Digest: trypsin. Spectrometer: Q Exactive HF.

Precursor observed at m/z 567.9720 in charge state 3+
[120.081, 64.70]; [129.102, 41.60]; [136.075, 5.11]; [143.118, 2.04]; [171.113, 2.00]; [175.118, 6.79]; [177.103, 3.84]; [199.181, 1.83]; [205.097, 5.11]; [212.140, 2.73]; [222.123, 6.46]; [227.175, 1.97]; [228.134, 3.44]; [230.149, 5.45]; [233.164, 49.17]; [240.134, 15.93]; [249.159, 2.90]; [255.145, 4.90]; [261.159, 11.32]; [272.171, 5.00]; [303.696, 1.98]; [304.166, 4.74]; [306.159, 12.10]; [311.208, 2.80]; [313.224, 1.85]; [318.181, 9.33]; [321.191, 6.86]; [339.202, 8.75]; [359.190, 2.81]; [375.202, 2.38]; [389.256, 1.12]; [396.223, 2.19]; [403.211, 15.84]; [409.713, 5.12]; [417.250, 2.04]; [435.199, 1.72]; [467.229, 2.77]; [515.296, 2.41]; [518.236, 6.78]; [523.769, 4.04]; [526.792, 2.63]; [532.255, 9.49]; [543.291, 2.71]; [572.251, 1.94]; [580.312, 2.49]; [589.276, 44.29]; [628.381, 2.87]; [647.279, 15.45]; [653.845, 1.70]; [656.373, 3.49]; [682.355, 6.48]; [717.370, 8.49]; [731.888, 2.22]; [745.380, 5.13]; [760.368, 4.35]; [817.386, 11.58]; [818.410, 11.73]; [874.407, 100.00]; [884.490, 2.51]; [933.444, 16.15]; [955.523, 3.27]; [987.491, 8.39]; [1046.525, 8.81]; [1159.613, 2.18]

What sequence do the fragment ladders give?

Since the precursor at m/z 567.9720 has charge 3+, its neutral mass is 1700.894 Da.

y ladder as read from the C-terminus, with water plus a proton (19.018) as the base:
y1 175.118: +156.100 = R
y2 306.159: +131.041 = M
y3 435.199: +129.040 = E
y4 532.255: +97.056 = P
y5 589.276: +57.021 = G
y6 717.370: +128.094 = K
y7 818.410: +101.040 = T
y8 933.444: +115.034 = D
y9 1046.525: +113.081 = L/I
y10 1159.613: +113.088 = L/I
Difference between MH+ and the last y ion: 542.29 = a gap, left open

In the b series, reading runs from the N-terminus and begins at a proton (1.007):
b? 240.134: +239.127 = a gap, left open
b? 339.202: +99.068 = V
b? 396.223: +57.021 = G
b? 543.291: +147.068 = F
b? 656.373: +113.082 = L/I
b? 884.490: +228.117 = a gap, perhaps D + L/I, or E + V

Partial sequence: [239.127]VGFLLDTKGPEMR. Leu and Ile weigh the same, so both are written L.

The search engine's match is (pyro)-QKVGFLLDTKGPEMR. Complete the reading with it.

Gap 239.127 -> (pyro)-QK (239.127)
Peptide mass: 1700.892 Da (calculated).

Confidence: secure
Fragment matches: Imm-F 120.081 | y1 175.118 | int GF-CO 177.103 | int LL-CO 199.181 | int GF 205.097 | a2 212.140 | b2-H2O 222.123 | int LL 227.175 | int TK 230.149 | b2 240.134 | int VGF 304.166 | y2 306.159 | a3 311.208 | b3-H2O 321.191 | b3 339.202 | y6²⁺ 359.190 | b4 396.223 | y7²⁺ 409.713 | int VGFL 417.250 | y3 435.199 | y8²⁺ 467.229 | a5 515.296 | y9²⁺ 523.769 | y4 532.255 | b5 543.291 | y5-NH3 572.251 | y10²⁺ 580.312 | y5 589.276 | a6 628.381 | y11²⁺ 653.845 | b6 656.373 | y12²⁺ 682.355 | y6 717.370 | y13²⁺ 731.888 | y7 818.410 | b8 884.490 | y8 933.444 | y9 1046.525 | y10 1159.613
Probable second peptide in the scan: FLGGIEDMPR/2 at m/z 567.78, with b2 261.159 | y2 272.171 | b3 318.181 | b4 375.202 | y3 403.211 | y4 518.236 | y5 647.279 | y6 760.368 | y7 817.386 | y8 874.407 | y9 987.491